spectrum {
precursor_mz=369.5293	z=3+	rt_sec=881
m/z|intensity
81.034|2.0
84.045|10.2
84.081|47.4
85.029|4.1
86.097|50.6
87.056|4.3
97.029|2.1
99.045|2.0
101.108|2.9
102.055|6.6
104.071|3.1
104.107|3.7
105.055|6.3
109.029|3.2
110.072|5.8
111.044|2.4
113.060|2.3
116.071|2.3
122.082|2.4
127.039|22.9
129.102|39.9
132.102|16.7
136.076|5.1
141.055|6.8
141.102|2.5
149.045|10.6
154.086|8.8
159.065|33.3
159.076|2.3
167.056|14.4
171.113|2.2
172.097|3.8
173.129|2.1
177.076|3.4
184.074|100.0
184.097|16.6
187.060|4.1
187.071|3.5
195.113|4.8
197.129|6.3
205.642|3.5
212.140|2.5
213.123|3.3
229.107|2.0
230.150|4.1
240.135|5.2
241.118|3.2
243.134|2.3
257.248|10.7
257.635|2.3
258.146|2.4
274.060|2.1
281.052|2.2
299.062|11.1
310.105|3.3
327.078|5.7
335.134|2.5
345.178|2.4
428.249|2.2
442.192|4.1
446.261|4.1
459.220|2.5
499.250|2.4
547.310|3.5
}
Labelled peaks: 132.10 (y_1); 446.26 (y_4); 547.31 (y_5); 258.15 (b_2); 345.18 (b_3); 459.22 (b_4); 243.13 (y_2-H2O); 428.25 (y_4-H2O); 240.14 (b_2-H2O); 241.12 (b_2-NH3); 442.19 (b_4-NH3); 101.11 (a_1); 230.15 (a_2); 84.05 (Imm-E-H2O); 84.08 (Imm-K-NH3); 86.10 (Imm-L/I); 87.06 (Imm-N); 102.06 (Imm-E)
Suggested sequence: KESNTTKGEL, probability 99%
PTMs: none; Theoretical neutral mass: 1105.5615 Da; Bond coverage: 6 of 9; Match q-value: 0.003; Protein match: Nucleoprotein TPR (TPR, P12270); Organism: Homo sapiens; Neutral mass: 1105.566 Da; Residues whose order the peaks leave open: K1-E2, K7-E9

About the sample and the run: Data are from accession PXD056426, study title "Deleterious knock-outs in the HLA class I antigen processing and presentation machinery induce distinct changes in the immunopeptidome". The sample was prepared from Homo sapiens. Sample details: strain: HAP1; material: cultured cells; extract: HLA class I immunopeptides (W6/32 immunoprecipitation). Sample preparation did not include digestion with a protease. The measurements used Q Exactive HF as the mass spectrometer and HCD for fragmentation.